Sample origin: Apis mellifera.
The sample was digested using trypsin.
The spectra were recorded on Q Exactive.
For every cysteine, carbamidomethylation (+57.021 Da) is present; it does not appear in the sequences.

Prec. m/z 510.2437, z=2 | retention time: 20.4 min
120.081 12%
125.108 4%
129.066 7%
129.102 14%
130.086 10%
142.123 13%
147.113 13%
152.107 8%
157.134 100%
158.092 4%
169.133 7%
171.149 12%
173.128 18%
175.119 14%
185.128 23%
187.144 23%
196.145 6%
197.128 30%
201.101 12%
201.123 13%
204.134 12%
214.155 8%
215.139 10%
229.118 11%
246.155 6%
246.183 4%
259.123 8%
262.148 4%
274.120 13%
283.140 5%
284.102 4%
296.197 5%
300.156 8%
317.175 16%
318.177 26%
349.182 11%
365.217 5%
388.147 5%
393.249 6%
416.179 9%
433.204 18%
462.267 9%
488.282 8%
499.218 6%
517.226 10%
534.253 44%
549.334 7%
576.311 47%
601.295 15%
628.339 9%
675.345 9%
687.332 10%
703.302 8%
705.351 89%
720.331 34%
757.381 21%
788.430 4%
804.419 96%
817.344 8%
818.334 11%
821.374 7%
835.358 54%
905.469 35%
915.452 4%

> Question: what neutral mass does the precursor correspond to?
Subtract 1.00728 from the m/z and multiply the result by 2: 1018.473 Da.

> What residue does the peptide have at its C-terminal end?
Lysine [K].

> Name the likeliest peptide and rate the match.
ALDWTDNGK (99%)

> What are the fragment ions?
157.134 -> a2, 835.358 -> y7, 534.253 -> y5, 720.331 -> y6, 318.177 -> y3, 185.128 -> b2, 433.204 -> y4, 129.102 -> y1-H2O, 147.113 -> y1, 204.134 -> y2, 818.334 -> y7-NH3, 517.226 -> y5-NH3, 130.086 -> y1-NH3, 416.179 -> y4-NH3, 300.156 -> b3, 703.302 -> y6-NH3, 817.344 -> y7-H2O, 388.147 -> internal TDNG
Further peaks fit a co-eluting peptide: LTVENLSSR, charge 2, m/z 509.78; its peaks: 175.119 -> y1, 215.139 -> b2, 349.182 -> y3, 462.267 -> y4, 576.311 -> y5, 705.351 -> y6, 804.419 -> y7, 905.469 -> y8